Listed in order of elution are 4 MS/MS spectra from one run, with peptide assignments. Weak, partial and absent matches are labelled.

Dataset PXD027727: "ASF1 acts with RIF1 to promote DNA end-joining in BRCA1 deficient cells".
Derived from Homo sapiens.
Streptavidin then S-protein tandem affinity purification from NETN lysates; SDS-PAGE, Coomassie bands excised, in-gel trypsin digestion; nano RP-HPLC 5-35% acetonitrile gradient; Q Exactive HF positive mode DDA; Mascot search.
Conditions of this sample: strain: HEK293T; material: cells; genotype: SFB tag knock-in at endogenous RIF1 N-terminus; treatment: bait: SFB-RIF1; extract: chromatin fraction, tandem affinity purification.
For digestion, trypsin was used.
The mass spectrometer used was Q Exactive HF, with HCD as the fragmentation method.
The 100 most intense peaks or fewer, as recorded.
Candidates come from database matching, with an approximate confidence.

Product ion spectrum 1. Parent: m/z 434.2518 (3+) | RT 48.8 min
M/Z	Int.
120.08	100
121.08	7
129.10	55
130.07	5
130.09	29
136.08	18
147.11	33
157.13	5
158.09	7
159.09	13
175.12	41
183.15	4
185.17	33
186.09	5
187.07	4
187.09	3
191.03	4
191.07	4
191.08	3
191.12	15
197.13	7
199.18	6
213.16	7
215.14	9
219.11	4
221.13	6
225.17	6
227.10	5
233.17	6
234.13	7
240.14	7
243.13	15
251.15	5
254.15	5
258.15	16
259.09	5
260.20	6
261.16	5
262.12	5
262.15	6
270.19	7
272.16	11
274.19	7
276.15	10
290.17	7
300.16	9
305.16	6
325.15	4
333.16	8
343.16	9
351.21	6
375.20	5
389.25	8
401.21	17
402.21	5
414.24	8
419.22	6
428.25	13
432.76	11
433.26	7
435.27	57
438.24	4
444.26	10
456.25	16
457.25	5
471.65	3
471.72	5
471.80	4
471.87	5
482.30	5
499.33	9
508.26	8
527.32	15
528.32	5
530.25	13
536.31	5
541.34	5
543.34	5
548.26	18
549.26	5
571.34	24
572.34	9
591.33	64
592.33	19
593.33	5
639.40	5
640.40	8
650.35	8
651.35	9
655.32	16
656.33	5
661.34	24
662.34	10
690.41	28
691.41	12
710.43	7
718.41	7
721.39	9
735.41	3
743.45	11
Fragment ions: 147.11 is y(1), 276.15 is y(2), 419.22 is y(3), 548.26 is y(4), 661.34 is y(5), 444.26 is y(7)²⁺, 414.24 is b(4), 527.32 is b(5), 640.40 is b(6), 129.10 is y(1)-H2O, 130.09 is y(1)-NH3, 258.15 is y(2)-H2O, 130.07 is y(2)-NH3²⁺, 401.21 is y(3)-H2O, 530.25 is y(4)-H2O, 499.33 is a(5), 428.25 is parent-H2O³⁺, 300.16 is int GEI, 402.21 is y(3)-H2O iso1, 528.32 is b(5) iso1, 662.34 is y(5) iso1
Proposed sequence: VKGEILLEE[Methyl]EK
Chance of being right: 55%
Runners-up: VKGEILLEEE[Methyl]K - 35%

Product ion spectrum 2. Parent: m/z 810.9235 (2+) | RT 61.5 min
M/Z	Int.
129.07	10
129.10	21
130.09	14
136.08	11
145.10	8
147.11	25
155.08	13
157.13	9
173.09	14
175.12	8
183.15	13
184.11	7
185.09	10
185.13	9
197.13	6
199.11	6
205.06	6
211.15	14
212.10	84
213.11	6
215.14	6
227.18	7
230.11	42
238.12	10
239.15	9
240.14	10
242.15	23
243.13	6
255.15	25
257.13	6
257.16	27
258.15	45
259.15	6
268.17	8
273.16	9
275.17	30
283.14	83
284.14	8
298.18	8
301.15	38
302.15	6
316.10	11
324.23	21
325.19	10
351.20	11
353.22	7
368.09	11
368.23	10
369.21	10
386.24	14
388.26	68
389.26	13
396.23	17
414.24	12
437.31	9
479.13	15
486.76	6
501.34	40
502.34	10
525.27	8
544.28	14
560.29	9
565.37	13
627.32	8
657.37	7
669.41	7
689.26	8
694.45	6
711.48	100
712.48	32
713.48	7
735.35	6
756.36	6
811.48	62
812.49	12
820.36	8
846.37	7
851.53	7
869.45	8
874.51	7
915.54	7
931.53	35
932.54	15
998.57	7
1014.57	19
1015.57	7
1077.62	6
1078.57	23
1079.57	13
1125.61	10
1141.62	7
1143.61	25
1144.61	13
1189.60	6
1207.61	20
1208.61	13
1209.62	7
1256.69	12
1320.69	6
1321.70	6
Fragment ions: 147.11 is y(1), 275.17 is y(2), 388.26 is y(3), 501.34 is y(4), 711.48 is y(6), 874.51 is y(7), 931.53 is y(8), 1078.57 is y(9), 1207.61 is y(10), 1320.69 is y(11), 129.07 is b(2), 230.11 is b(3), 301.15 is b(4), 414.24 is b(5), 129.10 is y(1)-H2O, 130.09 is y(1)-NH3, 257.16 is y(2)-H2O, 258.15 is y(2)-NH3, 694.45 is y(6)-NH3, 1014.57 is y(9)-CH4SO, 1143.61 is y(10)-CH4SO, 1189.60 is y(10)-H2O, 1256.69 is y(11)-CH4SO, 212.10 is b(3)-H2O, 283.14 is b(4)-H2O, 396.23 is b(5)-H2O, 525.27 is b(6)-H2O, 846.37 is b(9)-CH4SO, 273.16 is a(4), 386.24 is a(5), 145.10 is int AT-CO, 155.08 is int AT-H2O, 157.13 is int AL-CO, 173.09 is int AT, 183.15 is int PL-CO, 185.13 is int AL, 205.06 is int M[Oxidation]G, 211.15 is int PL, 215.14 is int LE-CO, 227.18 is int LL, 242.15 is int LQ, 243.13 is int LE, 324.23 is int PLL, 368.09 is int M[Oxidation]GM[Dioxidation], 437.31 is int PLLL, 565.37 is int PLLLQ, 213.11 is b(3)-H2O iso1, 259.15 is y(2)-NH3 iso1, 284.14 is b(4)-H2O iso1, 302.15 is b(4) iso1, 389.26 is y(3) iso1, 502.34 is y(4) iso1, 712.48 is y(6) iso1, 713.48 is y(6) iso2, 932.54 is y(8) iso1, 1015.57 is y(9)-CH4SO iso1, 1079.57 is y(9) iso1, 1144.61 is y(10)-CH4SO iso1, 1208.61 is y(10) iso1, 1209.62 is y(10) iso2, 1321.70 is y(11) iso1
Proposed sequence: GATALEM[Oxidation]GM[Dioxidation]PLLLQK
Chance of being right: 90%
Runners-up: n/a
Cleavages seen: 12 of 14

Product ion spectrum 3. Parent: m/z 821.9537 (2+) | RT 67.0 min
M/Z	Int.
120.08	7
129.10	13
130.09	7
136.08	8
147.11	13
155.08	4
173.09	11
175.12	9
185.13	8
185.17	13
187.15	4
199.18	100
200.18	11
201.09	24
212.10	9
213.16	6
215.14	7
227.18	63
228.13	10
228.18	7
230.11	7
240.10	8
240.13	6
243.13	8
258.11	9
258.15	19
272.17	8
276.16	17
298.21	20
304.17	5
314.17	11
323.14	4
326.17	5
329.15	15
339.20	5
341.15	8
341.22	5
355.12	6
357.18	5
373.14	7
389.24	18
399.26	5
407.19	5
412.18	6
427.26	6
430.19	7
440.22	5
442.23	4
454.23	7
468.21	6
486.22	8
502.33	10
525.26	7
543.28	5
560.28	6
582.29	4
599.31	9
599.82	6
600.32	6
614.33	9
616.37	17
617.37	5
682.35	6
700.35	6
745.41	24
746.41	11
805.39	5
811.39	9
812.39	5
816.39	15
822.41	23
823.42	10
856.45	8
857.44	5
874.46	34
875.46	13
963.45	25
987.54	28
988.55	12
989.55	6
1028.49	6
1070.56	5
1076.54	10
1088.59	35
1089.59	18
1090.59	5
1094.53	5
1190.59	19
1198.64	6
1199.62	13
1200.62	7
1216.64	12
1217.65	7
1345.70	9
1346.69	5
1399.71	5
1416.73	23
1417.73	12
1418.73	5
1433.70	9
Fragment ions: 147.11 is y(1), 276.16 is y(2), 389.24 is y(3), 502.33 is y(4), 616.37 is y(5), 745.41 is y(6), 874.46 is y(7), 987.54 is y(8), 1088.59 is y(9), 1216.64 is y(10), 1345.70 is y(11), 1416.73 is y(12), 227.18 is b(2), 298.21 is b(3), 427.26 is b(4), 129.10 is y(1)-H2O, 130.09 is y(1)-NH3, 258.15 is y(2)-H2O, 856.45 is y(7)-H2O, 1198.64 is y(10)-H2O, 1199.62 is y(10)-NH3, 599.82 is y(10)-H2O²⁺, 1399.71 is y(12)-NH3, 700.35 is y(12)-NH3²⁺, 199.18 is a(2), 399.26 is a(4), 173.09 is int AE-CO, 185.13 is int IA, 187.15 is int TL-CO, 201.09 is int AE, 212.10 is int QT-H2O, 215.14 is int TL, 228.13 is int NL, 230.11 is int QT, 240.10 is int EQ-H2O, 243.13 is int LQ[Deamidated], 258.11 is int EQ, 314.17 is int IAE, 329.15 is int AEQ, 341.22 is int NLI, 355.12 is int Q[Deamidated]EN-H2O, 357.18 is int ENL, 373.14 is int Q[Deamidated]EN, 430.19 is int AEQT, 442.23 is int IAEQ, 486.22 is int LQ[Deamidated]EN, 200.18 is a(2) iso1, 228.18 is b(2) iso1, 600.32 is y(10)-H2O²⁺ iso1, 617.37 is y(5) iso1, 746.41 is y(6) iso1, 875.46 is y(7) iso1, 988.55 is y(8) iso1, 989.55 is y(8) iso2, 1089.59 is y(9) iso1, 1090.59 is y(9) iso2, 1217.65 is y(10) iso1, 1346.69 is y(11) iso1, 1417.73 is y(12) iso1, 1418.73 is y(12) iso2
Proposed sequence: LIAEQTLQ[Deamidated]ENLIEK
Chance of being right: 98%
Runners-up: n/a
Cleavages seen: 12 of 13

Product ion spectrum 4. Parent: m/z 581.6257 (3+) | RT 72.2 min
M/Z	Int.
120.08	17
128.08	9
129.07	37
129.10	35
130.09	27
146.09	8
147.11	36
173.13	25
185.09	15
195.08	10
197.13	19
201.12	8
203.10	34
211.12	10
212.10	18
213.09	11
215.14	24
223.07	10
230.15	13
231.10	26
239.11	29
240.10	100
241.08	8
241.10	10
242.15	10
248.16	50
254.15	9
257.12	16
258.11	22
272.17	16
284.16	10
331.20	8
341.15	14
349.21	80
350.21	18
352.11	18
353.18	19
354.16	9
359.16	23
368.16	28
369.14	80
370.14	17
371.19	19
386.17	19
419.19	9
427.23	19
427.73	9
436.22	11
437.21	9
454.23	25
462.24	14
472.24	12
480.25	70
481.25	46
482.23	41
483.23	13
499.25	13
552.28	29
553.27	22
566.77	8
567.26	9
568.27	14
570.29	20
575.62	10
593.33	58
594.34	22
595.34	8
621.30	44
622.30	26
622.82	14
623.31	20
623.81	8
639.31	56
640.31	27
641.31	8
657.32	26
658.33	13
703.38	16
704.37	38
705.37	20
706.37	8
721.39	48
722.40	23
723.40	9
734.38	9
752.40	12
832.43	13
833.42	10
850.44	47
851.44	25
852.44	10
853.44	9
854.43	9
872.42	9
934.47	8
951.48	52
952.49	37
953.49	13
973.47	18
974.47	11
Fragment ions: 147.11 is y(1), 248.16 is y(2), 349.21 is y(3), 480.25 is y(4), 593.33 is y(5), 721.39 is y(6), 872.42 is y(7), 973.47 is y(8), 622.82 is y(11)²⁺, 257.12 is b(2), 386.17 is b(3), 499.25 is b(4), 570.29 is b(5), 657.32 is b(6), 129.10 is y(1)-H2O, 130.09 is y(1)-NH3, 230.15 is y(2)-H2O, 331.20 is y(3)-H2O, 462.24 is y(4)-H2O, 703.38 is y(6)-H2O, 704.37 is y(6)-NH3, 239.11 is b(2)-H2O, 240.10 is b(2)-NH3, 368.16 is b(3)-H2O, 369.14 is b(3)-NH3, 481.25 is b(4)-H2O, 482.23 is b(4)-NH3, 552.28 is b(5)-H2O, 553.27 is b(5)-NH3, 639.31 is b(6)-H2O, 752.40 is b(7)-H2O, 854.43 is b(8)-NH3, 575.62 is parent-H2O³⁺, 173.13 is int SI-CO, 185.09 is int TT-H2O, 197.13 is int IT-H2O, 201.12 is int SI, 203.10 is int TT, 215.14 is int IT, 242.15 is int QL, 258.11 is int QE, 353.18 is int QEI-H2O, 371.19 is int QEI, 241.10 is b(2)-NH3 iso1, 350.21 is y(3) iso1, 370.14 is b(3)-NH3 iso1, 483.23 is b(4)-NH3 iso1, 594.34 is y(5) iso1, 595.34 is y(5) iso2, 640.31 is b(6)-H2O iso1, 641.31 is b(6)-H2O iso2, 658.33 is b(6) iso1, 705.37 is y(6)-NH3 iso1, 706.37 is y(6)-NH3 iso2, 722.40 is y(6) iso1, 723.40 is y(6) iso2, 974.47 is y(8) iso1
Proposed sequence: QQEIASITEQLMTTK + a sodium ion in place of a proton (+21.982 Da) (site open)
Chance of being right: 90%
Runners-up: n/a